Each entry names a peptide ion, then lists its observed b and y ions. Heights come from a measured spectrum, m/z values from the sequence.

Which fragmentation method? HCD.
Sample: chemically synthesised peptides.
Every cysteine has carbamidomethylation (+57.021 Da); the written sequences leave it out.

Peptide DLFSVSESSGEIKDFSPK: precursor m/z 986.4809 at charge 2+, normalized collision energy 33
147.113,46 y1
229.118,93 b2
244.166,76 y2
331.198,22 y3
376.187,49 b3
463.219,34 b4
478.266,35 y4
593.293,33 y5
649.319,8 b6
705.841,18 y13(2+)
721.388,36 y6
755.375,19 y14(2+)
798.891,22 y15(2+)
834.472,24 y7
872.425,15 y16(2+)
928.967,14 y17(2+)
963.515,11 y8
1020.536,32 y9
1107.568,33 y10
1194.600,71 y11
1410.675,100 y13
1509.743,20 y14
1596.775,37 y15

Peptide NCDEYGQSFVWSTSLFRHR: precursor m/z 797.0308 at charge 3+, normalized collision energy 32
175.119,30 y1
275.081,39 b2
312.178,5 y2
390.108,19 b3
502.275,7 y8(2+)
519.150,12 b4
595.315,12 y9(2+)
644.849,8 y10(2+)
718.383,15 y11(2+)
761.899,32 y12(2+)
815.464,8 y6
825.929,18 y13(2+)
854.439,100 y14(2+)
935.971,60 y15(2+)
1000.492,35 y16(2+)
1058.006,63 y17(2+)
1189.623,4 y9

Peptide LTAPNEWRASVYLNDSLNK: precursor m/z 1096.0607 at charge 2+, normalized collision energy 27
147.113,4 y1
261.156,52 y2
374.240,17 y3
461.272,100 y4
576.299,15 y5
626.314,13 b6
690.342,31 y6
783.407,4 y13(2+)
803.426,27 y7
865.928,4 b15(2+)
909.444,5 b16(2+)
953.476,90 y16(2+)
965.987,4 b17(2+)
966.489,45 y8
968.495,11 b8
988.995,68 y17(2+)
1023.008,23 b18(2+)
1039.519,20 y18(2+)
1039.532,20 b9
1065.557,7 y9
1126.564,5 b10
1223.627,6 y11
1225.632,42 b11
1388.696,18 b12
1501.780,20 b13
1565.807,6 y13
1615.823,6 b14
1730.850,23 b15

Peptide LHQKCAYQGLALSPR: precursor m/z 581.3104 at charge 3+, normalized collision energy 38
175.119,12 y1
251.150,72 b2
272.172,19 y2
334.171,1 b5(2+)
359.204,29 y3
369.689,5 b6(2+)
379.209,23 b3
451.221,3 b7(2+)
472.288,45 y4
507.304,2 b4
515.250,2 b8(2+)
543.325,88 y5
543.761,2 b9(2+)
600.303,1 b10(2+)
656.409,23 y6
667.334,2 b5
682.361,2 y12(2+)
713.430,100 y7
738.372,9 b6
746.390,1 y13(2+)
841.489,33 y8
901.435,3 b7
1004.552,9 y9
1075.589,7 y10
1086.515,2 b9
1235.620,11 y11
1363.715,1 y12

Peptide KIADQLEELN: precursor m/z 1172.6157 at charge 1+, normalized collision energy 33
133.061,9 y1
242.186,7 b2
246.145,10 y2
313.223,19 b3
375.187,4 y3
428.250,33 b4
504.230,5 y4
556.309,29 b5
617.314,4 y5
669.393,66 b6
745.373,6 y6
798.436,69 b7
927.478,100 b8
1040.562,77 b9

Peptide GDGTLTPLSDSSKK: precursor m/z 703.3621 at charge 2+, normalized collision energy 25
147.113,3 y1
173.056,1 b2
230.077,1 b3
275.208,1 y2
331.125,12 b4
362.240,1 y3
431.237,4 y8(2+)
444.209,9 b5
449.272,5 y4
481.761,4 y9(2+)
538.303,6 y10(2+)
545.257,19 b6
564.299,3 y5
588.827,3 y11(2+)
617.338,26 y12(2+)
642.309,1 b7
651.331,6 y6
674.851,1 y13(2+)
755.393,1 b8
764.415,2 y7
842.425,1 b9
861.468,100 y8
957.452,1 b10
962.515,43 y9
1044.484,1 b11
1075.599,14 y10
1131.516,1 b12
1176.647,1 y11
1233.668,1 y12
1259.611,1 b13

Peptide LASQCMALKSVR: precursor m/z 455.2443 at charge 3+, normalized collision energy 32
175.119,44 y1
185.128,40 b2
272.160,2 b3
274.187,9 y2
337.221,4 y6(2+)
361.219,50 y3
402.742,2 y7(2+)
482.757,59 y8(2+)
489.314,51 y4
546.786,14 y9(2+)
590.302,84 y10(2+)
602.398,52 y5
625.821,68 y11(2+)
673.436,83 y6
804.476,65 y7
964.507,100 y8
1092.565,4 y9

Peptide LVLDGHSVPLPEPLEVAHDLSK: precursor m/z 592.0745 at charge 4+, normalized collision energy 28
147.113,5 y1
213.160,37 b2
234.145,2 y2
300.159,2 y8(3+)
300.161,2 y5(2+)
347.229,5 y3
370.205,2 y10(3+)
411.229,6 b8(2+)
445.570,24 y12(3+)
449.735,2 y8(2+)
459.756,14 b9(2+)
462.256,3 y4
506.277,2 y9(2+)
515.615,9 y14(3+)
516.298,3 b10(2+)
554.803,70 y10(2+)
599.315,8 y5
619.325,3 y11(2+)
629.346,3 b12(2+)
642.342,4 y18(3+)
667.851,89 y12(2+)
670.352,7 y6
680.685,6 y19(3+)
718.379,100 y20(3+)
722.383,7 b7
724.393,6 y13(2+)
751.402,20 y21(3+)
769.420,7 y7
772.920,32 y14(2+)
821.452,20 b8
822.454,13 y15(2+)
865.970,5 y16(2+)
898.463,10 y8
918.504,4 b9
1011.547,4 y9
1031.588,8 b10
1108.600,21 y10
1334.695,5 y12

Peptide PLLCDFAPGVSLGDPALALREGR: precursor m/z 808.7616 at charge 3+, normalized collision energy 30
211.144,47 b2
232.140,5 y2
324.228,20 b3
484.259,6 b4
491.793,68 y9(2+)
577.817,3 y11(2+)
599.286,14 b5
634.359,2 y12(2+)
677.875,7 y13(2+)
727.410,2 y14(2+)
746.354,4 b6
755.920,5 y15(2+)
804.447,100 y16(2+)
817.391,11 b7
839.965,30 y17(2+)
913.500,28 y18(2+)
971.013,25 y19(2+)
982.579,31 y9
1051.028,39 y20(2+)
1070.534,2 b10
1107.570,29 y21(2+)
1164.112,5 y22(2+)
1442.698,3 b14